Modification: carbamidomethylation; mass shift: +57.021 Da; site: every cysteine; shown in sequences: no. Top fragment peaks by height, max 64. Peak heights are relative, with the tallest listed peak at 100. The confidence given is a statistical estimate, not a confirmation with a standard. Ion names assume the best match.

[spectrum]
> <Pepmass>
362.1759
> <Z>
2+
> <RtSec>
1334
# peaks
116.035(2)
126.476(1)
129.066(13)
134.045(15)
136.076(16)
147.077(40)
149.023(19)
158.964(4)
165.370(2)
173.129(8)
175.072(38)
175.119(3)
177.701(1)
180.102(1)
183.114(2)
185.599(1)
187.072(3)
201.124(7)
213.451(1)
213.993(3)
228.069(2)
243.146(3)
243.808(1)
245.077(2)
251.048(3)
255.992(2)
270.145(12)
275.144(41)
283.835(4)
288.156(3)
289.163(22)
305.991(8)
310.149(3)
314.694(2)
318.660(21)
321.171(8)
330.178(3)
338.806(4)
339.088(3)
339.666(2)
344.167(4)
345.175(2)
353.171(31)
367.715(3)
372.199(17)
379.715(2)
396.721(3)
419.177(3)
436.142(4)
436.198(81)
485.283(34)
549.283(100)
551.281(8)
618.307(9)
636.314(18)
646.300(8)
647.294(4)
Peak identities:
175.119: y(1)
289.163: y(2)
436.198: y(3)
549.283: y(4)
275.144: y(4)²⁺
636.314: y(5)
318.660: y(5)²⁺
175.072: b(2)
288.156: b(3)
372.199: y(3)-CH4SO
485.283: y(4)-CH4SO
243.146: y(4)-CH4SO²⁺
618.307: y(5)-H2O
310.149: y(5)-NH3²⁺
270.145: b(3)-H2O
147.077: a(2)
330.178: prec-CH4SO²⁺
353.171: prec-H2O²⁺
173.129: internal SL-CO
183.114: internal SL-H2O
201.124: internal SL
Putative IDs:
1) SSLM[Oxidation]NR: 95%
Formula: C27H50N10O11S; Theoretical neutral mass: 722.3381 Da; Intensity explained: 75%; Cleavages seen: 5 of 5; Order taken from the database: none

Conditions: Species sampled: Homo sapiens. The proteins had been digested by trypsin. Tandem mass spectra were obtained by HCD.